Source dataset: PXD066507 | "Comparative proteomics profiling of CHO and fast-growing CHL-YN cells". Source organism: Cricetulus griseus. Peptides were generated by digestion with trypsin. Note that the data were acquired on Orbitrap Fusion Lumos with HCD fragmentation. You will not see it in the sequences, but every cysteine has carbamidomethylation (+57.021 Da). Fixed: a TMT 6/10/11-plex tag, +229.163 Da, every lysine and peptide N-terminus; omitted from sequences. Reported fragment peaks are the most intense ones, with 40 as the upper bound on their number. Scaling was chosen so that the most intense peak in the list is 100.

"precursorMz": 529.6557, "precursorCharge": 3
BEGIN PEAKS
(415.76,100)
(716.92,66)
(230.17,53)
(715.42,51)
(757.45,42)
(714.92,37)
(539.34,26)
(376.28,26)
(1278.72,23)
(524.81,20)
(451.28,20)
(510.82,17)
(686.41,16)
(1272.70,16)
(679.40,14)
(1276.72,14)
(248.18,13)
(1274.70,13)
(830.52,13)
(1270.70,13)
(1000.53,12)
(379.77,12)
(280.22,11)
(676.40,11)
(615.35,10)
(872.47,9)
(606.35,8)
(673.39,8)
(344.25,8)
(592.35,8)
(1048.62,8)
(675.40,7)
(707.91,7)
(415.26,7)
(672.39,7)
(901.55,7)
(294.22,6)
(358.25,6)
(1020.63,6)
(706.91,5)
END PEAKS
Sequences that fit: {"KQDAFYK": 0.99}
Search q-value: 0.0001
Precursor neutral mass: 1585.945 Da
Peak identities:
230.17: intact tag
294.22: b1(2+)
358.25: b2(2+)
376.28: y1
415.76: b3(2+)
451.28: b4(2+)
524.81: b5(2+)
539.34: y2
606.35: b6(2+)
686.41: y3
757.45: y4
830.52: b3
872.47: y5
901.55: b4
1000.53: y6
1020.63: a5
1048.62: b5